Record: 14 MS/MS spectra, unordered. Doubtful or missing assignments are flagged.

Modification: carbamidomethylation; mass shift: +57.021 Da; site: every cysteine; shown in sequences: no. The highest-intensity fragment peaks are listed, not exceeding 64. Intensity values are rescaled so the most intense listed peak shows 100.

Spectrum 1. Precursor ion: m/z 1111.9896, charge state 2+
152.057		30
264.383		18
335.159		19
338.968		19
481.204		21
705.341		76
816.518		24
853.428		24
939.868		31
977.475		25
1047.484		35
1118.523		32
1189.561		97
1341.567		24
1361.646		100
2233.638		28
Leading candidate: METEQNETAAAAAAETQEAEK
Chance of being right: 90%
Chemical formula: C88H143N25O40S
Intensity explained: 56%
Labelled peaks:
1361.646	y(14)
1189.561	y(12)
705.341	y(6)
1047.484	y(10)
1118.523	y(11)

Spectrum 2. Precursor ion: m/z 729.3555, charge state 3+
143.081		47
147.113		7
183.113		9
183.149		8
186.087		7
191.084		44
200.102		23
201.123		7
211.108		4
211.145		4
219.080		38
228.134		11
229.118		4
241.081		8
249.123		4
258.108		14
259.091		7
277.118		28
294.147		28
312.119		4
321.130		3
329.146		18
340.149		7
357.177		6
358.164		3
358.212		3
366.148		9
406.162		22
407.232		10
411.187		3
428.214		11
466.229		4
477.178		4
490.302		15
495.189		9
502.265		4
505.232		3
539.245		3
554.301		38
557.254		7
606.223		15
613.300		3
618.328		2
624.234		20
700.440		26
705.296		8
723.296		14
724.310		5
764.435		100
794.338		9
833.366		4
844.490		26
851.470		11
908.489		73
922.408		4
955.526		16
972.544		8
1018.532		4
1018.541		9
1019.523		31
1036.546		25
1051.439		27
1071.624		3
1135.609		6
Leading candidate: SMFEEVAQEVQGSPIFLM[Oxidation]K
Chance of being right: 99%
Chemical formula: C97H152N22O31S2
Intensity explained: 86%
Labelled peaks:
764.435	y(6)
908.489	y(8)
191.084	a(2)
554.301	y(4)
219.080	b(2)
1019.523	y(9)-17
294.147	y(2)
277.118	y(2)-17
1051.439	b(9)
700.440	y(6)-64
844.490	y(8)-64
1036.546	y(9)
200.102	int. AQ
406.162	int. FEE
624.234	b(5)
329.146	int. AQE
490.302	y(4)-64
606.223	b(5)-18
258.108	int. QE
723.296	b(6)
428.214	int. EVAQ
228.134	int. VQ
851.470	y(7)
407.232	y(3)
1018.541	y(9)-18
366.148	b(3)
794.338	b(7)
495.189	b(4)
705.296	b(6)-18
972.544	y(9)-64
241.081	int. EE-18
183.149	int. PI-28
259.091	int. EE
201.123	int. EV-28
186.087	int. QG
147.113	y(1)
357.177	int. QEV
1135.609	y(10)
477.178	b(4)-18
229.118	int. EV
211.145	int. PI
211.108	int. EV-18
358.212	int. PIF
505.232	int. FEEV
1071.624	y(10)-64
618.328	int. PIFLM[Oxidation]

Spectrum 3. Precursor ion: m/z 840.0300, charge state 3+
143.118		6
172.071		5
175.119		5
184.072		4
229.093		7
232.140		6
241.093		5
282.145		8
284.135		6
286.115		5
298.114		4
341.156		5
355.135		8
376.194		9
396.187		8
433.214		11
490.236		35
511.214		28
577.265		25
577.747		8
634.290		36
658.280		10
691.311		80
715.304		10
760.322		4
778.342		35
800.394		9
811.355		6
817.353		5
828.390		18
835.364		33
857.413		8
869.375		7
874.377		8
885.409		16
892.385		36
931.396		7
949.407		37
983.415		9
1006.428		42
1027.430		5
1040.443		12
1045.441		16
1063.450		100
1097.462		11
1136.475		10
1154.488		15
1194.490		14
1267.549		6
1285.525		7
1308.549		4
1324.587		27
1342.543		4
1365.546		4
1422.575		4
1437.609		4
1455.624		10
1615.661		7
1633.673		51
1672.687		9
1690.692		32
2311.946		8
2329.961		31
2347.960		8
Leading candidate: GLPPSNDFGPGGGGGGMGGGGGSGGSGGGSGR
Chance of being right: 99%
Chemical formula: C99H152N36O40S
Intensity explained: 84%
Labelled peaks:
1063.450	y(15)
691.311	y(9)
1633.673	y(23)
1006.428	y(14)
949.407	y(13)
892.385	y(12)
634.290	y(8)
490.236	y(6)
778.342	y(10)
835.364	y(11)
1690.692	y(24)
2329.961	y(30)-18
511.214	int. PPSND
1324.587	b(16)
577.265	y(7)
828.390	b(8)
885.409	b(9)
1045.441	y(15)-18
1194.490	y(16)
433.214	y(5)
658.280	int. PPSNDF
1455.624	b(17)
376.194	y(4)
800.394	a(8)
1672.687	y(24)-18
396.187	int. PPSN
282.145	int. PPS
874.377	y(12)-18
2347.960	y(30)
857.413	a(9)
931.396	y(13)-18
1615.661	y(23)-18
229.093	int. GGGG
232.140	y(2)
811.355	b(8)-17
143.118	a(2)
172.071	int. GGG
175.119	y(1)
1365.546	y(19)
1437.609	b(17)-18
1422.575	y(20)

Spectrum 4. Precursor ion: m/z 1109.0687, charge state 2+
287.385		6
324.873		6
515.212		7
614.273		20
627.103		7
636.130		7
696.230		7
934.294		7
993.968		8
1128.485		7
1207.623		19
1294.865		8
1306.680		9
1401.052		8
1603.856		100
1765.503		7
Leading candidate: VAEENAPSIVFIDEIDAVGTK
Chance of being right: 60%
Labelled peaks:
1603.856	y(15)
614.273	b(6)
1207.623	y(11)
1306.680	y(12)

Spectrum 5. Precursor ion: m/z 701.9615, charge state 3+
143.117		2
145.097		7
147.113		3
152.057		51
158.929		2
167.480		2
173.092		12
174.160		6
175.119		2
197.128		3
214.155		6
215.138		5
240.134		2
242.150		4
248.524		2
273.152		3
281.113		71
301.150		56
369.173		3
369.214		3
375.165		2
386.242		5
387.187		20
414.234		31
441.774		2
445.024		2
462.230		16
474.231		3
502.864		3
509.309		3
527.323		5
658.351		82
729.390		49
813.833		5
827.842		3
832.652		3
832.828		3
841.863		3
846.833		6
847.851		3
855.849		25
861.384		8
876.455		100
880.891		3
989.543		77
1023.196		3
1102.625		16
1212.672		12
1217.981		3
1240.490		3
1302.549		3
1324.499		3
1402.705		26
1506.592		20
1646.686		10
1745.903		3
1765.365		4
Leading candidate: KEEPKEESDDDM[Oxidation]GFGLFD
Chance of being right: 90%
Chemical formula: C89H130N20O37S
Intensity explained: 20%
Labelled peaks:
281.113	y(2)
855.849	b(15)(2+)
387.187	b(3)
1506.592	b(13)
1646.686	b(15)-64
846.833	b(15)-18(2+)
1302.549	b(11)
369.173	b(3)-18
240.134	b(2)-18

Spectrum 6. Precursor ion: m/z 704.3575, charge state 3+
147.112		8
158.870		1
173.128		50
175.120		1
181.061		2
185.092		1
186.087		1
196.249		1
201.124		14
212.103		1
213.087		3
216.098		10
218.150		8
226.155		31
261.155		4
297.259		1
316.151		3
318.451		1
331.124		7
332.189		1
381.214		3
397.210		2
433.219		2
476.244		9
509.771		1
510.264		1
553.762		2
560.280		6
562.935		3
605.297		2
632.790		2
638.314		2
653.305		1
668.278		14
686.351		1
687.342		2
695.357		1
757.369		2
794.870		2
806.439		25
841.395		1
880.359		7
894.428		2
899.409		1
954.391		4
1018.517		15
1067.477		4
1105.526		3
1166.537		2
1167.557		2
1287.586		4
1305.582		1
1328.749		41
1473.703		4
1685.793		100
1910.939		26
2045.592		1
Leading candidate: TVPKPDFGGGHPDPNLTYAK
Chance of being right: 90%
Chemical formula: C96H143N25O29
Intensity explained: 66%
Labelled peaks:
1685.793	y(16)
173.128	a(2)
226.155	int. PK
1910.939	y(18)
806.439	y(7)
1018.517	y(9)
201.124	b(2)
147.112	y(1)
218.150	y(2)
1473.703	y(14)
381.214	y(3)
213.087	int. PD
605.297	y(17)(3+)
794.870	y(15)(2+)
638.314	int. PDPNLT
185.092	int. PD-28
653.305	b(13)(2+)
509.771	y(9)(2+)
212.103	int. PN

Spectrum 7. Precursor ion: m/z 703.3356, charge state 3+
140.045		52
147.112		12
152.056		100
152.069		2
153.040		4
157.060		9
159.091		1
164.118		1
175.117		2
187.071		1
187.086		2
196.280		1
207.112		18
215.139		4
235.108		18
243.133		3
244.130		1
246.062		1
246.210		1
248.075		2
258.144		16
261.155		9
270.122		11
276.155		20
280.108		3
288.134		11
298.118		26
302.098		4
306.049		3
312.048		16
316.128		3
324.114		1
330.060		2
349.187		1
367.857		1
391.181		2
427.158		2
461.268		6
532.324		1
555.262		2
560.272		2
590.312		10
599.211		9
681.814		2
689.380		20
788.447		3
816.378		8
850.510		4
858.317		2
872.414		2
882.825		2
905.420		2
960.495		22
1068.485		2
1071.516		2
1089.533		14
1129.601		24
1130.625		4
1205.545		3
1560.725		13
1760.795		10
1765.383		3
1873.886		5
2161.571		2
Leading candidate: AYIEAGAAGVHYEDQLGSEK
Chance of being right: 90%
Chemical formula: C92H138N24O33
Intensity explained: 23%
Labelled peaks:
276.155	y(2)
235.108	b(2)
207.112	a(2)
258.144	y(2)-18
1560.725	y(15)
147.112	y(1)
1760.795	y(17)
816.378	y(16)(2+)
1873.886	y(18)
1205.545	y(10)
905.420	y(8)
1068.485	y(9)

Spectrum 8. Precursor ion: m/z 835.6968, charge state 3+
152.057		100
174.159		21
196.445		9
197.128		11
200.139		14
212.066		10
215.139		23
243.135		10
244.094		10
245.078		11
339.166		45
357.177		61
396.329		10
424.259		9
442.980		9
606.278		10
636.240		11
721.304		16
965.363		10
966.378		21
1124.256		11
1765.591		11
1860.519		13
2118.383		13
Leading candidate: ELNIENLEDLNNEDEDSENEK
Chance of being right: 90%
Chemical formula: C100H157N27O48
Intensity explained: 37%
Labelled peaks:
357.177	b(3)
339.166	b(3)-18
215.139	a(2)
721.304	y(6)
965.363	y(8)
606.278	y(5)
243.135	b(2)

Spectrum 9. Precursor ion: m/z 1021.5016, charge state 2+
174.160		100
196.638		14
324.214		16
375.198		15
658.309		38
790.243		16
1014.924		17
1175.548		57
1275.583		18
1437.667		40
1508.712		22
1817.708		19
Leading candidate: LSLGYAYVNFQQPADAER
Chance of being right: 90%
Chemical formula: C92H136N24O29
Intensity explained: 46%
Labelled peaks:
1175.548	y(10)
1437.667	y(12)
658.309	y(6)
1508.712	y(13)
375.198	y(3)

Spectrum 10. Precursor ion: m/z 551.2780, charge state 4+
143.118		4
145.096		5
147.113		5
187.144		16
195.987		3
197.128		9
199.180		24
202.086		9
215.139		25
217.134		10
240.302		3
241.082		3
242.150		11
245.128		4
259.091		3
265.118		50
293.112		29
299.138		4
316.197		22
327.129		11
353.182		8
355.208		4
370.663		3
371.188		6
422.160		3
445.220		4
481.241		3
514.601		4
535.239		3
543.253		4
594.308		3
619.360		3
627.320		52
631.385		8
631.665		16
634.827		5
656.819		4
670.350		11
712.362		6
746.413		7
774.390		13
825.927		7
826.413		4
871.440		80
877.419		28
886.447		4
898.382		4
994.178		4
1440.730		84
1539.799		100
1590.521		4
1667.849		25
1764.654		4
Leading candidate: YEELQVTAGRHGDDLRNTK
Chance of being right: 99%
Chemical formula: C92H148N30O33
Intensity explained: 50%
Labelled peaks:
1539.799	y(14)
1440.730	y(13)
265.118	a(2)
293.112	b(2)
1667.849	y(15)
316.197	y(5)(2+)
242.150	int. LQ
670.350	y(12)(2+)
631.385	y(5)
746.413	y(6)
825.927	y(15)-17(2+)
712.362	y(13)-17(2+)
147.113	y(1)
634.827	y(11)(2+)
422.160	b(3)
594.308	y(16)(3+)
259.091	int. EE
535.239	b(4)
241.082	int. EE-18

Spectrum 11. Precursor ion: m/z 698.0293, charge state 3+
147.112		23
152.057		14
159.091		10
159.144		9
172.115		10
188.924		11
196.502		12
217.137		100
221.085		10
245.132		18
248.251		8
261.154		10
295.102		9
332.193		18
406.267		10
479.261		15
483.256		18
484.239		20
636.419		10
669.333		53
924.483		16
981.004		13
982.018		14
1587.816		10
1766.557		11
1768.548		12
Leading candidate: MLNEDELRDATLLVFANK
Chance of being right: 90%
Chemical formula: C91H150N24O30S
Intensity explained: 45%
Labelled peaks:
217.137	a(2)
147.112	y(1)
332.193	y(3)
245.132	b(2)
924.483	y(16)(2+)
479.261	y(4)
1587.816	y(14)-17
261.154	y(2)

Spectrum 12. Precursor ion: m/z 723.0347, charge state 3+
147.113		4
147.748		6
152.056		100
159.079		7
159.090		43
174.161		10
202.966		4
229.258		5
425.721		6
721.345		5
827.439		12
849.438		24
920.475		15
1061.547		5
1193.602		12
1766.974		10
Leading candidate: ALRLDSGNFSWASEQTTRK
Chance of being right: 90%
Chemical formula: C93H147N29O31
Intensity explained: 43%
Labelled peaks:
159.090	imm W
849.438	y(7)
920.475	y(8)
1193.602	y(10)
827.439	b(8)
1061.547	b(10)
147.113	y(1)

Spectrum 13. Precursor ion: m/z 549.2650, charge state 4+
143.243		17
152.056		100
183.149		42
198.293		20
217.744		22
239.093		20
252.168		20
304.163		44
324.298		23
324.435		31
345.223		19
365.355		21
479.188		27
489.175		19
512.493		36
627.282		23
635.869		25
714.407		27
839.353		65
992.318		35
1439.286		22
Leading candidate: FPLSVRPFYTM[Oxidation]PDAHDER
Chance of being right: 60%
Labelled peaks:
839.353	y(7)
304.163	y(2)
627.282	y(5)

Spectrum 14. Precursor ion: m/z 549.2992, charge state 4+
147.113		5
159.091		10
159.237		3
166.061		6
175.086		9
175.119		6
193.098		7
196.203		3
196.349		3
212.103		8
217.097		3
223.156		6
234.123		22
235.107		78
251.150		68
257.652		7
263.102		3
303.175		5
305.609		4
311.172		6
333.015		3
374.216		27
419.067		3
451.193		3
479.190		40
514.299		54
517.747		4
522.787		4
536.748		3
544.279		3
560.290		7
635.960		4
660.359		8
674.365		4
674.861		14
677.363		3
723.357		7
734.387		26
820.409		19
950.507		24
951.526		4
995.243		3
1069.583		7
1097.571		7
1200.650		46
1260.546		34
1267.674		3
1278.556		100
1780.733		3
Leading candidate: LHPDRPQISVGFIGYPNVGK
Chance of being right: 90%
Chemical formula: C101H156N28O27
Intensity explained: 31%
Labelled peaks:
251.150	b(2)
514.299	y(5)
1200.650	b(11)
734.387	y(7)
257.652	y(5)(2+)
311.172	int. PNV
223.156	a(2)
147.113	y(1)
674.365	b(12)(2+)
522.787	b(9)(2+)
677.363	y(6)

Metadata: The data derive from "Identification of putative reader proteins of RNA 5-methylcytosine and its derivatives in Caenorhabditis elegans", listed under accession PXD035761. The sample was sourced from Caenorhabditis elegans. Protein digestion was performed with trypsin. The instrument was Q Exactive. Fragments with a clear isotope pattern were recalculated as singly charged ions.